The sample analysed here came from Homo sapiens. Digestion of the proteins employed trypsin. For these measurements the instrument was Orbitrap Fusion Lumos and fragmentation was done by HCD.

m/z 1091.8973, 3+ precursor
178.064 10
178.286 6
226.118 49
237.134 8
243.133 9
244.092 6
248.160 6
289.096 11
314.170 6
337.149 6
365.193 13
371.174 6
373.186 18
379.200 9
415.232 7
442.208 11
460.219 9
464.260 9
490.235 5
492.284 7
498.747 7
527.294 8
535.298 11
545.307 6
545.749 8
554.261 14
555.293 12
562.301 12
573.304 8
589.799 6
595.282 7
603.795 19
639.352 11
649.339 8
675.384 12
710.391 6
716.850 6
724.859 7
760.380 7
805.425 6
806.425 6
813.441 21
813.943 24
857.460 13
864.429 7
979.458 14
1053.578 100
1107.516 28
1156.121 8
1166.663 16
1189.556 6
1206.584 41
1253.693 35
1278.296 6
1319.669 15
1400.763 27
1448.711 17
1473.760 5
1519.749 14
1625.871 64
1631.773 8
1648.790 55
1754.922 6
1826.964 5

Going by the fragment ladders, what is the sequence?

Precursor m/z 1091.8973, charge 3+, neutral mass 3272.670 Da.

We read the y series from the C-terminus, starting from water plus a proton (19.018):
y2 248.160: +229.142 = a gap consistent with K + T
y3 379.200: +131.040 = M
y4 492.284: +113.084 = L/I
y5 639.352: +147.068 = F
y6 710.391: +71.039 = A
y7 857.460: +147.069 = F
y9 1053.578: +196.118 = a gap consistent with P + V
y10 1166.663: +113.085 = L/I
y11 1253.693: +87.030 = S
y12 1400.763: +147.070 = F
y14 1625.871: +225.108 = a gap consistent with P + Q
y15 1754.922: +129.051 = E
Step from the final y ion to the whole peptide (MH+): 1518.76 = a stretch of undetermined residues

With a proton (1.007) as the starting point, the b ladder from the N-terminus reads:
b2 237.134: +236.127 = a gap consistent with H + V
b3 365.193: +128.059 = Q
b4 464.260: +99.067 = V
b5 535.298: +71.038 = A
b6 649.339: +114.041 = N
b8 864.429: +215.090 = a gap consistent with N + T, or Q + S
b9 979.458: +115.029 = D
b10 1107.516: +128.058 = Q
b11 1206.584: +99.068 = V
b12 1319.669: +113.085 = L/I
b13 1448.711: +129.042 = E
b14 1519.749: +71.038 = A
b15 1648.790: +129.041 = E

What the steps support is (236.127 Da)QVAN(215.090 Da)DQVLEAE(225.108 Da)FSL(196.118 Da)FAFLM(229.142 Da); they leave the rest open. Each L may be isoleucine.

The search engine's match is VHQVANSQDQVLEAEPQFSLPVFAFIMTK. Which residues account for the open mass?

VH weighs 236.127, for the gap of 236.127.
SQ weighs 215.091, for the gap of 215.090.
PQ weighs 225.111, for the gap of 225.108.
PV weighs 196.121, for the gap of 196.118.
TK weighs 229.143, for the gap of 229.142.
Calculated mass 3272.654 Da; observed 3272.670 Da.

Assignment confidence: very high
Peak labels: y9 (1053.578) | y14 (1625.871) | b15 (1648.790) | PQ internal (226.118) | b11 (1206.584) | y11 (1253.693) | b10 (1107.516) | y12 (1400.763) | y14(2+) isotope (813.943) | y14(2+) (813.441) | b11(2+) (603.795) | PQF internal (373.186) | b13 (1448.711) | y10 (1166.663) | b12 (1319.669) | b9 (979.458) | b10(2+) (554.261) | b14 (1519.749) | b3 (365.193) | y7 (857.460) | PVFAF internal (562.301) | PVFAFI internal (675.384) | b5 (535.298) | y5 (639.352) | PQFS internal (460.219) | y3 (379.200) | b4 (464.260) | LE internal (243.133) | b10-NH3(2+) (545.749) | PQFSL internal (573.304) | b6 (649.339) | b2 (237.134) | y9(2+) (527.294) | b15-NH3 (1631.773) | b11-NH3(2+) (595.282) | y4 (492.284) | b14(2+) (760.380) | b8 (864.429) | PVFA internal (415.232) | b13(2+) (724.859) | b11-NH3 (1189.556) | LEA internal (314.170) | QD internal (244.092) | y2 (248.160) | y15 (1754.922) | y6 (710.391) | b9(2+) (490.235)